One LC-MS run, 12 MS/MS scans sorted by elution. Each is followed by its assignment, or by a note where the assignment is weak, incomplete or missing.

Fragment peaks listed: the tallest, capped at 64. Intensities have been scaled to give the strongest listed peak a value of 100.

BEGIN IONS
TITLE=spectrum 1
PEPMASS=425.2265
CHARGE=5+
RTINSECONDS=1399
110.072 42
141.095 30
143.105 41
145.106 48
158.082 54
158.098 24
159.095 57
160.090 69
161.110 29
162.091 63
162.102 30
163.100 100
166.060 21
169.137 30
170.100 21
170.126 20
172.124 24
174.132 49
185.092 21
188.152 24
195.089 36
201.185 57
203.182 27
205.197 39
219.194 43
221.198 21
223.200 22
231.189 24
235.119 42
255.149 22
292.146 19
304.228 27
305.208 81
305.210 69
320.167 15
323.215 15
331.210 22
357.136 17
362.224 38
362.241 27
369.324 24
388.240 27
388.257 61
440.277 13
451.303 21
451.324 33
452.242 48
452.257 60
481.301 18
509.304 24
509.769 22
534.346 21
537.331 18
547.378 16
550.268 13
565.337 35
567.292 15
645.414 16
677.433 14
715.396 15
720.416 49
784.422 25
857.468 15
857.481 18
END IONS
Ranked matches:
1. (itraq8)-M(ox)IVDPVEPHGEM(ox)K(itraq8) | 90%
Fragment annotation: imm. H 110.072 | y1 451.324 | b1 452.242 | y6^2+ 509.769 | a2 537.331 | b2 565.337 | y4 784.422 | y5-CH4SO 857.481

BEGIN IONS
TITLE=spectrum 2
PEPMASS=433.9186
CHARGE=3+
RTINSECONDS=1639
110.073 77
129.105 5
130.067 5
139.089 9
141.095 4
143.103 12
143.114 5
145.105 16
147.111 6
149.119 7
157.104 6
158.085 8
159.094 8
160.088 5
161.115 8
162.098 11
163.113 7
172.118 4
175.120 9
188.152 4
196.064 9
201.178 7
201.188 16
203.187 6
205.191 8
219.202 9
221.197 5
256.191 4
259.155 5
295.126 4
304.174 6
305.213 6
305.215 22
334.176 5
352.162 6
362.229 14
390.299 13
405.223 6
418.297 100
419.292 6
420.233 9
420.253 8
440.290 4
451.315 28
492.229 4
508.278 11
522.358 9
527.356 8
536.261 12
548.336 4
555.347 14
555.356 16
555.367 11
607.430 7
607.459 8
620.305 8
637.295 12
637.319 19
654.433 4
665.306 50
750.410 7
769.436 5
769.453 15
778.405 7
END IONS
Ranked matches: no reliable match

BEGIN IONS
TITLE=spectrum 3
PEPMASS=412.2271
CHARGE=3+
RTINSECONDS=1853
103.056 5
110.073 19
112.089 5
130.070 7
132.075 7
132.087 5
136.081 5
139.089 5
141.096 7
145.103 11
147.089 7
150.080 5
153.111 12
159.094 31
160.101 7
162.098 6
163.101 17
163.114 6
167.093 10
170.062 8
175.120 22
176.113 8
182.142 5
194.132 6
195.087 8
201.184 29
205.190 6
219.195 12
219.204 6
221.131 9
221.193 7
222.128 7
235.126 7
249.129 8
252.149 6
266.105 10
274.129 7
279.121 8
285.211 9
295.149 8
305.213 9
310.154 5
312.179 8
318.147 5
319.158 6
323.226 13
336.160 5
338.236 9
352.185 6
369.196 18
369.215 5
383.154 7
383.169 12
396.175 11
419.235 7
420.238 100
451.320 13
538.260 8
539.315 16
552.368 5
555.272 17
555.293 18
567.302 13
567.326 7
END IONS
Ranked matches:
1. (itraq8)-DFIWGHR | 90%
Fragment annotation: imm. H 110.073 | imm. W 159.094 | y1 175.120 | y2-NH3 295.149 | cleaved tag 305.213 | y2 312.179 | y3 369.196 | b1 420.238 | y4-NH3 538.260 | a2 539.315 | y4 555.272 | b2 567.302

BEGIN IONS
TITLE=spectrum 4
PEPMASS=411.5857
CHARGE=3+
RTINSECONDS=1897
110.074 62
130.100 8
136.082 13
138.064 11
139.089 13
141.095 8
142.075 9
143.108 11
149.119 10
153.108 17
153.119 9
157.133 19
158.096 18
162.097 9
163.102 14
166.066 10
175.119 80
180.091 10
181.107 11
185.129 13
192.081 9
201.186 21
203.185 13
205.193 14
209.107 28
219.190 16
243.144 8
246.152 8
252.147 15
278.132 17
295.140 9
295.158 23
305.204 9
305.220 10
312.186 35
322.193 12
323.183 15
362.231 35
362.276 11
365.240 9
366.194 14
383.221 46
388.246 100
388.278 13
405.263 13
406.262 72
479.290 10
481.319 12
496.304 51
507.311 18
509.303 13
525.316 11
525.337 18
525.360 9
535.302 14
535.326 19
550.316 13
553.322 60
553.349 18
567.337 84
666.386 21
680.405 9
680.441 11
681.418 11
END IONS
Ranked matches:
1. (itraq8)-TFLALAHR | 90%
Fragment annotation: imm. H 110.074 | y1 175.119 | y3-NH3 366.194 | y3 383.221 | b1 406.262 | y4 496.304 | a2 525.337 | b2-H2O 535.326 | y5-NH3 550.316 | b2 553.322 | y5 567.337

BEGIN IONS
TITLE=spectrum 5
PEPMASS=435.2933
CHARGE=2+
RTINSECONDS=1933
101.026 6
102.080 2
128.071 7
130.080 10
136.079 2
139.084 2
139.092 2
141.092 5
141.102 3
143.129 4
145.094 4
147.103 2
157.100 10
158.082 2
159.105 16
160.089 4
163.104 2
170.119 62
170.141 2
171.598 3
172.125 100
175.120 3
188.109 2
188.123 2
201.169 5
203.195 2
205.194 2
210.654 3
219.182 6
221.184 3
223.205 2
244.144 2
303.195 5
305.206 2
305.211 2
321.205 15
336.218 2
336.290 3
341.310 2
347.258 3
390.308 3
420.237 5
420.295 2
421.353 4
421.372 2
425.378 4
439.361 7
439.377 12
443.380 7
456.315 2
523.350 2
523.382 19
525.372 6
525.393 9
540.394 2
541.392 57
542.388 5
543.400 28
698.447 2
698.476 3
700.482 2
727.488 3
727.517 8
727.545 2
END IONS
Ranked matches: no peptide assigned

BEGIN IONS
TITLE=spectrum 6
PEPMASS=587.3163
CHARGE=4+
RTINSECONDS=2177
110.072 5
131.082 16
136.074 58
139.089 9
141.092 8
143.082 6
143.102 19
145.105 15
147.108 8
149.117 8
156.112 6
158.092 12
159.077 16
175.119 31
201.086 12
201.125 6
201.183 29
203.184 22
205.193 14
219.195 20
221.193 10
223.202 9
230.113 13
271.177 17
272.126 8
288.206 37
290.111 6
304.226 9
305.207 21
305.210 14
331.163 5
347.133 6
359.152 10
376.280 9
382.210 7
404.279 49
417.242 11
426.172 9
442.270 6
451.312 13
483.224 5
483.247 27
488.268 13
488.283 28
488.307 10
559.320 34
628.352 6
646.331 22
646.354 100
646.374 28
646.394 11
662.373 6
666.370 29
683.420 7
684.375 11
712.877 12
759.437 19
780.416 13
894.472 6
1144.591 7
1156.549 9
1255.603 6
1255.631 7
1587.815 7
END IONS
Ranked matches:
1. (itraq8)-SGDLAARAAEQERQAAELR | 85%
Fragment annotation: y1-NH3 158.092 | y1 175.119 | y2-NH3 271.177 | y2 288.206 | y3 417.242 | y4 488.283 | y5 559.320 | b14^2+ 894.472

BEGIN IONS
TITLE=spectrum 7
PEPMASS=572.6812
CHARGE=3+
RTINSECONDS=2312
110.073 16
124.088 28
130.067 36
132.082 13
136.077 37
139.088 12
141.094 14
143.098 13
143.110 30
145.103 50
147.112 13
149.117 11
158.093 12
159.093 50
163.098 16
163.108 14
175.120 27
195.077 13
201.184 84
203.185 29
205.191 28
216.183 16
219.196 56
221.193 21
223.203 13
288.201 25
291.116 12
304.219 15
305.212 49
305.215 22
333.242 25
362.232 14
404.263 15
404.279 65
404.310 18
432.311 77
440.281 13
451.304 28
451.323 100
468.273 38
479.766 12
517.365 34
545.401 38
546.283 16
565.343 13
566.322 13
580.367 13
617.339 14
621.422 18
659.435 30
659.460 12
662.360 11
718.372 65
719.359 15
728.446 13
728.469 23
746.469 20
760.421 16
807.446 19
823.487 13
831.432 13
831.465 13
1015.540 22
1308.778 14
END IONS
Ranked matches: unknown

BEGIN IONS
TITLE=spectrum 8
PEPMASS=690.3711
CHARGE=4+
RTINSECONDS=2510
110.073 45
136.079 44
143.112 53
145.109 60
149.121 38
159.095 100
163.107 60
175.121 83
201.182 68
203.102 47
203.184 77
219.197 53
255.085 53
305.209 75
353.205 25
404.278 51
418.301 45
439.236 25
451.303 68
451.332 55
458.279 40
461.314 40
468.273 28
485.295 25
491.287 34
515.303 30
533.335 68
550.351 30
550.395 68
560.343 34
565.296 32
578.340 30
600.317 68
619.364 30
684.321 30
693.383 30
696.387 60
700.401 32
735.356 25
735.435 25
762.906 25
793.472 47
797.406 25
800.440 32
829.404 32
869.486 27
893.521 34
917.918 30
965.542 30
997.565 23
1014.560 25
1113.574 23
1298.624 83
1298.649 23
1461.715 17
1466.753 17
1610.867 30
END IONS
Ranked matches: no confident match

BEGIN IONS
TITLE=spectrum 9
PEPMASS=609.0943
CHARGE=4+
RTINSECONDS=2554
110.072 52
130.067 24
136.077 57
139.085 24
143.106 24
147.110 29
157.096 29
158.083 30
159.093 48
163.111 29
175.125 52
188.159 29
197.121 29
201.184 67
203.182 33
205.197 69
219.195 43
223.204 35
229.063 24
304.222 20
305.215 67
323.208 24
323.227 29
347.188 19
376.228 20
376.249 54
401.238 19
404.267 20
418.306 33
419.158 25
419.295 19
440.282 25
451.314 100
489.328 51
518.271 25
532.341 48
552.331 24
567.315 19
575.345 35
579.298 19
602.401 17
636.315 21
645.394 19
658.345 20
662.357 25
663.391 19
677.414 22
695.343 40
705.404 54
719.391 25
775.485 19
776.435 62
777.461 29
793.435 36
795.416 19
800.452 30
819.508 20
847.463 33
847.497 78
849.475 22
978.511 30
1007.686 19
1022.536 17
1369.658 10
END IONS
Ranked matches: unidentified

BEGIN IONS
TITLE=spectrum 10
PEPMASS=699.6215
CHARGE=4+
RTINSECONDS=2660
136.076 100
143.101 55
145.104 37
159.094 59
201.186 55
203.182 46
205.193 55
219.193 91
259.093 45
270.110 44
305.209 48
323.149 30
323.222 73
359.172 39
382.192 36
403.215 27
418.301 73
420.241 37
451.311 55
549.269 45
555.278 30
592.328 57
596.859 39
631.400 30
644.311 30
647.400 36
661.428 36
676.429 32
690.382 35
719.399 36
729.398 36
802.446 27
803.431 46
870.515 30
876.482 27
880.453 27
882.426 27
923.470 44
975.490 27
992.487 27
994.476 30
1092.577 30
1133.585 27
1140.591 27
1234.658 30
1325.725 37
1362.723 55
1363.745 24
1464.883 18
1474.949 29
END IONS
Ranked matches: none found

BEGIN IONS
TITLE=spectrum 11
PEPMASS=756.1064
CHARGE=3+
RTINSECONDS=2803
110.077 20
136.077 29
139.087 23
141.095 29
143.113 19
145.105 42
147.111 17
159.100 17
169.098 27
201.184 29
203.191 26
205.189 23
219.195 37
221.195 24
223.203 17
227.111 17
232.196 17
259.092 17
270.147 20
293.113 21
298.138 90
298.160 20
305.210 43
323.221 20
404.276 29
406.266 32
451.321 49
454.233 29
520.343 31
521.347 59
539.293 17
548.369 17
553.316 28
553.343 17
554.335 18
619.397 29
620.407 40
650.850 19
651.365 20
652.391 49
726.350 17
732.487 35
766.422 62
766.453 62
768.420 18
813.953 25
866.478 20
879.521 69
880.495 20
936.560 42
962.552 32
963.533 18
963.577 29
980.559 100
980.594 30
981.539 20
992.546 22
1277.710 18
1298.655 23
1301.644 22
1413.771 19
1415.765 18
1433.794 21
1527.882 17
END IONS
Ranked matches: no confident match

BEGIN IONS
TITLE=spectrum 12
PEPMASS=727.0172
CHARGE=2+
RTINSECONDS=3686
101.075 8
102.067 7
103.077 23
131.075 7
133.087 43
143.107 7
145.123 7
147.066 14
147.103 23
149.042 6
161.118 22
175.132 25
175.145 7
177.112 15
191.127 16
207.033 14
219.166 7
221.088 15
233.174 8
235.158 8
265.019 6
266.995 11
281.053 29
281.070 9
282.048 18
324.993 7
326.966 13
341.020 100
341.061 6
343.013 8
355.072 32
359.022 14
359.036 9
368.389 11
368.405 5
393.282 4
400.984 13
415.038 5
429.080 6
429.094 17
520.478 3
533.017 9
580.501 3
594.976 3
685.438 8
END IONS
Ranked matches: unidentified

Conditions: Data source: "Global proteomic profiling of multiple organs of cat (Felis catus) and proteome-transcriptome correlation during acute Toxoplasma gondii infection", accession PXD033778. This sample is of Felis catus origin. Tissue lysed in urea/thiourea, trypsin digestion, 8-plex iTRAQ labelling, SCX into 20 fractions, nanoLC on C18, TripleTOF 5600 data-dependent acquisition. The sample: time: 7 days post-infection. Enzymatic digestion was performed using trypsin. The mass spectrometer used for acquisition was TripleTOF 5600.